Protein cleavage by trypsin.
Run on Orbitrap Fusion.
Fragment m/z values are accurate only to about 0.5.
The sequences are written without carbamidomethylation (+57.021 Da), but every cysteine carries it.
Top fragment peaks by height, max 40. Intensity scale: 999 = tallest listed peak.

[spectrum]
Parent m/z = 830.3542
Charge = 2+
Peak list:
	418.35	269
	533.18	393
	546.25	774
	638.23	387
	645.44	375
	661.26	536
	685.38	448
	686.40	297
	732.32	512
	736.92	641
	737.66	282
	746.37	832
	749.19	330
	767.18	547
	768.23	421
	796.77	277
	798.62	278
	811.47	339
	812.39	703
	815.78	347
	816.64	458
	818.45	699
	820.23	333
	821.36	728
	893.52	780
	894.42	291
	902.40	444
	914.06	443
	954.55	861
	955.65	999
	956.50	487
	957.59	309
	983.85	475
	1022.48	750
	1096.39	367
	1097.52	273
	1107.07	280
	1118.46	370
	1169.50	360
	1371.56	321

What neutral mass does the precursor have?
The m/z less the proton mass (1.00728), all multiplied by 2, is 1658.694 Da.

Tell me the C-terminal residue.
R, arginine.

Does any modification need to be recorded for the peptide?
Yes: oxidation on M2 and oxidation on M3.

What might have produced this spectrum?
#1 DM(+15.99)M(+15.99)DIEFTVQENR (prob. 0.99)

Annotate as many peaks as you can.
y3 = 418.35 | y4 = 546.25 | b5 = 638.23 | y5 = 645.44 | y6 = 746.37 | b6-H2O = 749.19 | b6 = 767.18 | precursor-H2O 2+ = 821.36 | y7 = 893.52 | y7 iso1 = 894.42 | y8 = 1022.48 | b9-H2O = 1096.39 | b9-H2O iso1 = 1097.52 | b11 = 1371.56

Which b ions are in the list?
b5, b6 and b11.

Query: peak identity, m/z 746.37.
The peak at m/z 746.37 belongs to y6, i.e. the last 6 residues (TVQENR), charge 1+.

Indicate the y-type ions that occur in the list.
y3, y4, y5, y6, y7 and y8.

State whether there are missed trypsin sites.
There are none.